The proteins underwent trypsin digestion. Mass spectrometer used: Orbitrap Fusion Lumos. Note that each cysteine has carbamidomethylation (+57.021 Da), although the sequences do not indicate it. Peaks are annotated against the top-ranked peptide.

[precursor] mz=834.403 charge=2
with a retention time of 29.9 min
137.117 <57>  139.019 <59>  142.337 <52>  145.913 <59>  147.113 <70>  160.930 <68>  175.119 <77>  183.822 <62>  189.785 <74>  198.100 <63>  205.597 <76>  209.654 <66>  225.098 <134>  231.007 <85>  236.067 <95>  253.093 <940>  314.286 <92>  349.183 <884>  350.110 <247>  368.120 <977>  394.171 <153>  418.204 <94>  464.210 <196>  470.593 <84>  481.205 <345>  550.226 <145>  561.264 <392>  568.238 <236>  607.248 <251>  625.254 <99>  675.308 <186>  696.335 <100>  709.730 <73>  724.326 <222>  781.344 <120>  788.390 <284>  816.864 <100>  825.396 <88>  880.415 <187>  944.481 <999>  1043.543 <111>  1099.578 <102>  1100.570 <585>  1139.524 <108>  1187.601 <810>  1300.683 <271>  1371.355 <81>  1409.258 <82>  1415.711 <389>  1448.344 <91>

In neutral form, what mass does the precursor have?
By the relation M = (m/z − 1.00728) × 2, M is 1666.791 Da.

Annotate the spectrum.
[(175.119, "y1+ +R"), (349.183, "y3+ +SS"), (464.210, "y4+ +N[+0.9840]"), (561.264, "y5+ +P"), (675.308, "y6+ +N"), (788.390, "y7+ +I"), (944.481, "y9+ +GV"), (1043.543, "y10+ +V"), (1100.570, "y11+ +G"), (1187.601, "y12+ +S"), (1300.683, "y13+ +L"), (1415.711, "y14+ +D"), (253.093, "b2+ +DH"), (368.120, "b3+ +D"), (481.205, "b4+ +L"), (568.238, "b5+ +S"), (625.254, "b6+ +G"), (724.326, "b7+ +V"), (781.344, "b8+ +G"), (880.415, "b9+ +V"), (350.110, "b3-H2O+"), (550.226, "b5-H2O+"), (607.248, "b6-H2O+"), (225.098, "a2+"), (696.335, "a7+"), (825.396, "precursor-H2O++")]

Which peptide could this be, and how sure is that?
DHDLSGVGVINPN[+0.9840]SSR
Assignment confidence: 0.99
Other possibilities: none in contention

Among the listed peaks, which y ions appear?
y1, y3, y4, y5, y6, y7, y9, y10, y11, y12, y13 and y14.

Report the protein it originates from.
RagB/SusD domain protein (Fjoh_3881, A5FD24), residues 88 to 103.